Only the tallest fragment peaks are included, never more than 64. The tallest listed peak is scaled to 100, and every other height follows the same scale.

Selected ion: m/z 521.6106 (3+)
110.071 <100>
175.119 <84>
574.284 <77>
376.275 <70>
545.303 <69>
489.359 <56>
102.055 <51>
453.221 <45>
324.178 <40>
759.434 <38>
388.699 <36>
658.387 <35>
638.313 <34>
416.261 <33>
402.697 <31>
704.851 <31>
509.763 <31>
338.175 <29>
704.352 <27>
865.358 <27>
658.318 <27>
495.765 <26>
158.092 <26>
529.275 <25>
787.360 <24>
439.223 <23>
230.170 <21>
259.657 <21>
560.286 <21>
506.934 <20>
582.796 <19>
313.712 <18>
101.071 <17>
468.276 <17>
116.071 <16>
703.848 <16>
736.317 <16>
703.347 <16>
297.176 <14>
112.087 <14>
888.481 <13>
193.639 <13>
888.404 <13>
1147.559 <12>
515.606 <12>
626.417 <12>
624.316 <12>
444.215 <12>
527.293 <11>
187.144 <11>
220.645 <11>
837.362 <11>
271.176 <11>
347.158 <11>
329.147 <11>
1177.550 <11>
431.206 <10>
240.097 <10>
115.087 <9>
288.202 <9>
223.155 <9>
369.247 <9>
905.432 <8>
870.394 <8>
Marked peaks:
- immonium Q, 101.071
- immonium E, 102.055
- immonium R-NH3, 112.087
- y1-NH3, 158.092
- y1, 175.119
- b1^2, 193.639
- tag ion, 230.170
- y2-NH3, 271.176
- y2, 288.202
- b3^2, 338.175
- b4^2, 402.697
- y3, 416.261
- b5-H2O^2, 444.215
- b5^2, 453.221
- b6^2, 509.763
- p-H2O^3, 515.606
- y4-H2O, 527.293
- b2-NH3, 529.275
- y4, 545.303
- b7^2, 574.284
- b8^2, 638.313
- b3-NH3, 658.318
- y5, 658.387
- y6, 759.434
- b4-NH3, 787.360
- b5-NH3, 888.404
- y7, 888.481
- b5, 905.432
- b7, 1147.559
- y9, 1177.550
ID: [TMT6plex]-RC[Carbamidomethyl]EETIEQLR 0.99
Modified residues: a TMT 6/10/11-plex tag on the N-terminus and carbamidomethylation on C2
Formula: C61[13C]4H112N19[15N]O22S
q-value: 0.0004
Neutral mass: 1561.810 Da

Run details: Sample: Rattus norvegicus. Proteolysis: trypsin. Spectra were recorded on Q Exactive using HCD fragmentation.